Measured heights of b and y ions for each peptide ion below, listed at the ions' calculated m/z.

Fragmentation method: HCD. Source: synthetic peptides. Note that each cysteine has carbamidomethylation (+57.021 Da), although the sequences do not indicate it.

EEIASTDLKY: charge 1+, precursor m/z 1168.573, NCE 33
259.092|9999 [b2] 372.177|8686 [b3] 746.320|6889 [b7] 310.176|6689 [y2] 443.214|6015 [b4]
423.260|3962 [y3] 726.367|3757 [y6] 797.404|2719 [y7] 538.287|2695 [y4] 639.335|2568 [y5]
530.246|2174 [b5] 910.488|1548 [y8] 859.404|1330 [b8] 987.499|597 [b9] 631.293|471 [b6]
1039.531|290 [y9]

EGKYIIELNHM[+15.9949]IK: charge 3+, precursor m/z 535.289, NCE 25
645.350|9999 [y10^2+] 658.334|7939 [y5] 386.213|6030 [y6^2+] 147.113|5317 [y1] 771.418|5141 [y6]
507.276|4797 [y8^2+] 544.291|4697 [y4] 563.818|3508 [y9^2+] 450.734|3164 [y7^2+] 900.461|3003 [y7]
591.314|2944 [b5] 833.440|2934 [b7] 272.649|2336 [y4^2+] 407.232|2192 [y3] 329.671|2148 [y5^2+]
672.834|1507 [b11^2+] 260.197|1495 [y2] 729.376|1411 [b12^2+] 1013.545|1368 [y8] 946.524|969 [b8]
599.317|929 [b10^2+]

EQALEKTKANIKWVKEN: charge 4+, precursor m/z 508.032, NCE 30
591.340|9999 [y15^3+] 675.346|3454 [y5] 133.061|3034 [y1] 567.661|2489 [y14^3+] 390.198|1792 [y3]
489.267|1756 [y4] 529.967|1675 [y13^3+] 486.952|1136 [y12^3+] 551.306|831 [y9^2+] 633.023|831 [b16^3+]
615.354|703 [y10^2+] 665.878|684 [y11^2+] 258.108|666 [b2] 338.177|625 [y5^2+] 794.446|620 [y13^2+]
444.254|580 [y11^3+] 500.277|572 [b9^2+] 803.441|566 [y6] 729.925|562 [y12^2+] 262.103|429 [y2]
402.224|381 [y6^2+] 820.462|312 [b14^2+] 329.146|216 [b3] 634.027|207 [y16^3+] 613.841|201 [b11^2+]
410.572|195 [y10^3+] 458.766|120 [y7^2+]

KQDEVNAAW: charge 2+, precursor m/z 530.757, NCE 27
856.416|9999 [b8] 205.097|9789 [y1] 785.379|5361 [b7] 276.134|2866 [y2] 714.342|2531 [b6]
393.193|1875 [b7^2+] 357.674|1271 [b6^2+] 600.299|1245 [b5] 501.230|429 [b4] 428.712|164 [b8^2+]
372.188|163 [b3] 347.171|147 [y3] 300.653|128 [b5^2+] 461.214|92 [y4] 257.161|84 [b2]
804.352|74 [y7] 560.283|57 [y5]

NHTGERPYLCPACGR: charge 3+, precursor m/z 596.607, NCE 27
768.856|9999 [y13^2+] 718.332|4460 [y12^2+] 252.109|2707 [b2] 560.261|1049 [y5] 614.780|371 [b10^2+]
720.292|359 [y6] 353.157|323 [b3] 689.821|302 [y11^2+] 1093.492|232 [y9] 625.300|229 [y10^2+]
547.250|189 [y9^2+] 534.765|170 [b9^2+] 280.634|160 [y5^2+] 360.649|158 [y6^2+] 348.165|154 [b6^2+]
833.376|86 [y7] 837.385|84 [y14^2+] 175.119|48 [y1]

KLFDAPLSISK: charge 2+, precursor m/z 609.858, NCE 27
977.530|9999 [y9] 234.145|5476 [y2] 1090.614|5450 [y10] 644.398|4258 [y6] 715.435|4123 [y7]
242.186|3725 [b2] 504.282|2972 [b4] 830.462|2972 [y8] 985.572|1658 [b9] 575.319|1647 [b5]
147.113|1613 [y1] 389.255|1512 [b3] 434.261|1342 [y4] 872.488|998 [b8] 347.229|916 [y3]
1072.604|904 [b10] 785.456|569 [b7] 536.805|450 [b10^2+] 436.747|291 [b8^2+] 545.811|209 [y10^2+]
489.269|198 [y9^2+] 336.689|101 [b6^2+] 672.372|92 [b6] 493.289|49 [b9^2+] 358.221|36 [y7^2+]

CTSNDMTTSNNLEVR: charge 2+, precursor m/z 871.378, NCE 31
1033.527|9999 [y9] 932.480|8388 [y8] 831.432|5663 [y7] 1164.568|5244 [y10] 262.086|3720 [b2]
1279.595|3630 [y11] 1480.670|3491 [y13] 274.187|3195 [y2] 1393.638|2439 [y12] 578.188|2174 [b5]
744.400|2118 [y6] 403.230|1988 [y3] 175.119|1980 [y1] 630.357|1232 [y5] 516.314|1210 [y4]
349.118|955 [b3] 463.161|535 [b4] 709.228|203 [b6] 810.276|144 [b7]

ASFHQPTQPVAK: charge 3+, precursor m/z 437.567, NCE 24
414.271|9999 [y4] 620.328|8451 [y11^2+] 576.812|6122 [y10^2+] 740.430|3684 [y7] 218.150|2026 [y2]
159.076|1969 [b2] 503.277|1877 [y9^2+] 571.262|1816 [b5] 542.330|1780 [y5] 385.185|1565 [b7^2+]
207.639|1532 [y4^2+] 868.489|1307 [y8] 449.214|1295 [b8^2+] 769.363|1084 [b7] 370.719|845 [y7^2+]
147.113|676 [y1] 286.135|674 [b5^2+] 643.377|564 [y6] 317.218|334 [y3] 443.204|328 [b4]
334.661|321 [b6^2+] 497.741|276 [b9^2+]

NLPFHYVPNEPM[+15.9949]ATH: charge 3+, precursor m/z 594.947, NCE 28
778.354|9999 [y13^2+] 572.250|9657 [y5] 456.698|7299 [y8^2+] 912.388|7060 [y8] 228.134|5429 [b2]
286.628|5297 [y5^2+] 871.446|4331 [b7] 156.077|3344 [y1] 656.293|3227 [y11^2+] 772.378|1842 [b6]
815.335|1308 [y7] 1011.456|1179 [y9] 328.162|1081 [y3] 1174.520|1027 [y10] 257.124|979 [y2]
701.292|911 [y6] 609.314|682 [b5] 1211.584|560 [b10] 475.197|546 [y4] 1082.542|520 [b9]
386.692|473 [b6^2+] 606.296|413 [b10^2+] 729.827|394 [y12^2+] 436.227|268 [b7^2+] 834.896|206 [y14^2+]
325.187|180 [b3] 484.753|171 [b8^2+] 305.161|102 [b5^2+]

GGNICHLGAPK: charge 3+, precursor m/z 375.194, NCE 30
147.113|9999 [y1] 405.190|9106 [b8^2+] 244.166|7245 [y2] 391.703|5395 [y7^2+] 372.224|4323 [y4]
115.050|2903 [b2] 485.308|2890 [y5] 505.266|2440 [y9^2+] 622.367|2325 [y6] 311.687|2060 [y6^2+]
448.245|1954 [y8^2+] 782.398|1736 [y7] 229.093|1122 [b3] 315.203|780 [y3]